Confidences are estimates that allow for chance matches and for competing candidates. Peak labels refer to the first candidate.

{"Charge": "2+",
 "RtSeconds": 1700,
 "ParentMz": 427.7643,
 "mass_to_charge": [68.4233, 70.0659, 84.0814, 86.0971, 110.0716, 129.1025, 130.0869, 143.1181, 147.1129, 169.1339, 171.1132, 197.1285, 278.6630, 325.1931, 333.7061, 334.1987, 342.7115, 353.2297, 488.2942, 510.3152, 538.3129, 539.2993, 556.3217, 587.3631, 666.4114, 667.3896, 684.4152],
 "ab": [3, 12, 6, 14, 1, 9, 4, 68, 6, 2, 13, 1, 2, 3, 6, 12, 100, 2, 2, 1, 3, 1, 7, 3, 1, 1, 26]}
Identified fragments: imm(P) = 70.0659; imm(K-NH3) = 84.0814; imm(L/I) = 86.0971; y1-H2O = 129.1025; y1-NH3 = 130.0869; a2 = 143.1181; y1 = 147.1129; PV-CO internal = 169.1339; b2 = 171.1132; PV internal = 197.1285; y6-NH3^2+ = 334.1987; y6^2+ = 342.7115; PVR internal = 353.2297; y4 = 488.2942; PVRGQ internal = 538.3129; y5 = 587.3631; y6-NH3 = 667.3896; y6 = 684.4152
Putative peptide: GLPVRGQK (confidence 0.99)
Elemental formula: C37H67N13O10; Protein match: Small ribosomal subunit protein uS13 (rpsM, P66387); Observed mass: 853.514 Da; Order not shown by the fragments: G1-L2, R5-Q7

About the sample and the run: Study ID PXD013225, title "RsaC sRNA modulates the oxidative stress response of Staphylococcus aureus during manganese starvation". This sample is of Staphylococcus aureus origin. Recorded for this sample: material: cytoplasmic proteins; method: label-free nanoLC-MS/MS. Proteins were cut into peptides with trypsin.